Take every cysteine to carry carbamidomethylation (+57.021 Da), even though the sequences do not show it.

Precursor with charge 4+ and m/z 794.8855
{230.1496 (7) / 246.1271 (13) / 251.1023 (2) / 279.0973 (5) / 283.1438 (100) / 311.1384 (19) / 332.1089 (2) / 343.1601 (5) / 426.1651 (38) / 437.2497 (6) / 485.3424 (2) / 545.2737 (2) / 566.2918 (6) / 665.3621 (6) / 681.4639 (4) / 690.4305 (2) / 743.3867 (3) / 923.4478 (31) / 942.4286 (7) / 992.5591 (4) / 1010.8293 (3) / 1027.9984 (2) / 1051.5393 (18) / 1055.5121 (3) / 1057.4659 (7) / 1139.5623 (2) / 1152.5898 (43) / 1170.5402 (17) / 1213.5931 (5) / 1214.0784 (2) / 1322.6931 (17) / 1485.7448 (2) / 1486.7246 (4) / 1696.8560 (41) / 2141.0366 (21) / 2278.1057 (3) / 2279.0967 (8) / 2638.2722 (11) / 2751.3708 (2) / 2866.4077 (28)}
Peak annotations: 230.1496 internal TK, 251.1023 internal YD-CO, 279.0973 internal YD, 283.1438 a2, 311.1384 b2, 332.1089 internal SDE, 343.1601 internal DLGG, 426.1651 b3, 437.2497 y3, 545.2737 internal PNYGI, 566.2918 y4, 665.3621 y5, 743.3867 y12(2+), 923.4478 y7, 1051.5393 y8, 1139.5623 y19(2+), 1152.5898 y9, 1322.6931 y11, 1485.7448 y12, 1696.8560 y14, 2141.0366 y18, 2278.1057 y19, 2279.0967 y19 M+1, 2638.2722 y23, 2751.3708 y24, 2866.4077 y25
Leading candidate: FYDLGGVFHSDELPNYGITKEEVEYVR - 0.99
Modifications: none
Formula: C146H210N34O46
Bond coverage: 14 of 26
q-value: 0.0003
From protein: Glutamyl-tRNA(Gln) amidotransferase subunit E (gatE, A0A060HG15)
Location: 354-380
Species: Nitrososphaera viennensis
Measured neutral mass: 3175.513 Da
Residues whose order the peaks leave open: F1-Y2, G5-F8, S10-L13, P14-N15, G17-I18, Y25-R27

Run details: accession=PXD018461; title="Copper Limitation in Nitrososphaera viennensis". The sample is from Nitrososphaera viennensis EN76. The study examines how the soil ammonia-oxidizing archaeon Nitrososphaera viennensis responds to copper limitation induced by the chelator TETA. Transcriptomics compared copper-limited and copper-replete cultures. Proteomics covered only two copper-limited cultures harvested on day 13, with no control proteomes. Sample conditions: strain: EN76; material: cells; treatment: copper limitation (TETA chelator); time: 13 days; extract: TRIzol protein extract. Digestion: trypsin. The peptides were measured on Q Exactive Plus. Fragment peaks have been charge-reduced to 1+ wherever their charge could be determined.